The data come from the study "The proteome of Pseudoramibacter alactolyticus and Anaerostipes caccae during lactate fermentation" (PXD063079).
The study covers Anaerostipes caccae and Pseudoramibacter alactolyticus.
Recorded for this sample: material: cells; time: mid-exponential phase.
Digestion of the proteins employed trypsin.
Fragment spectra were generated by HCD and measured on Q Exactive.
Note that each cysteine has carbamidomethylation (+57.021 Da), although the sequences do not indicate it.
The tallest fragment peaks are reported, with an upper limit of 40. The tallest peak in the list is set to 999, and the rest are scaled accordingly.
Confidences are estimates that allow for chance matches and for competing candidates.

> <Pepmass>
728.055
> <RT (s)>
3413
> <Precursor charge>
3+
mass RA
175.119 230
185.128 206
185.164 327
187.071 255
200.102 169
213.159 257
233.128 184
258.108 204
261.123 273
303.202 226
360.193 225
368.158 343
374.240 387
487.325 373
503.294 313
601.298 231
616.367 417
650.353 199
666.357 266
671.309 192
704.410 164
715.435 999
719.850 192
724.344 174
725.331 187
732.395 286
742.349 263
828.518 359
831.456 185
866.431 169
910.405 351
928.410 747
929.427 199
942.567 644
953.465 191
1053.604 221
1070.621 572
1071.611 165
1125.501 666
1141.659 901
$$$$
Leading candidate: QQQAGSAAGEIAQNIVEIAGVK (prob. 0.99)
Modified residues: none
Calculated monoisotopic mass: 2181.1390 Da
Cleavages seen: 12 of 21
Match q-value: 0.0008
Protein match: Alanine--tRNA ligase (alaS, E6MG87)
Protein positions: 756-777
Species: Pseudoramibacter alactolyticus
Neutral mass: 2181.143 Da
Ions assigned: int IA 185.13 | int IV-CO 185.16 | int GE 187.07 | int QA 200.10 | int IV 213.16 | int AGE 258.11 | y3 303.20 | b3-NH3 368.16 | y4 374.24 | y5 487.33 | y6 616.37 | b7 671.31 | y7 715.44 | b8-H2O 724.34 | b8 742.35 | y8 828.52 | b10-H2O 910.41 | b10 928.41 | y9 942.57 | y10-NH3 1053.60 | y10 1070.62 | y11 1141.66